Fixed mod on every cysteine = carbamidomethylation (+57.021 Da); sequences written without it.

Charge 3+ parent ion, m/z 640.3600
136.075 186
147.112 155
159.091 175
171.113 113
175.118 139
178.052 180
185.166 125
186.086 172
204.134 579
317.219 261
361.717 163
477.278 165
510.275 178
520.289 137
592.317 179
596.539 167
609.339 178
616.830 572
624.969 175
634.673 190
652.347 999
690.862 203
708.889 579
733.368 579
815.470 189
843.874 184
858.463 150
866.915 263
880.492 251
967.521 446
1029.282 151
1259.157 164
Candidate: RPQQVLSASHQAIWLGK (99%)
Calculated monoisotopic mass: 1918.0537 Da
Error: +2.3 ppm
Matched intensity: 66%
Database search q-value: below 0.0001
Species: Caenorhabditis elegans
Residues whose order the peaks leave open: R1-Q4, S7-A8
Annotation:
- 147.112: y1
- 204.134: y2
- 317.219: y3
- 815.470: y7
- 520.289: y9^2+
- 510.275: b4
- 609.339: b5
- 361.717: b6^2+
- 880.492: b8
- 967.521: b9
- 616.830: b11^2+
- 652.347: b12^2+
- 708.889: b13^2+
- 858.463: b15^2+
- 592.317: b5-NH3
- 634.673: precursor-NH3^3+
- 171.113: LG internal
- 159.091: immonium W

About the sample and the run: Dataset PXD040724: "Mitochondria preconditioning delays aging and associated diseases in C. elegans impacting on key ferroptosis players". The analysed material came from Caenorhabditis elegans. The study asks whether mild iron depletion, through frataxin silencing or the iron chelator bipyridine, protects C. elegans against hypoxia-, age- and proteotoxicity-induced neuromuscular decline, possibly by counteracting ferroptosis. Proteomics of worm lysates was used to examine the mechanism. Experimental condition: material: whole worms; extract: tryptic digest of worm lysate. The sample was digested using trypsin. Mass spectrometer used: Q Exactive.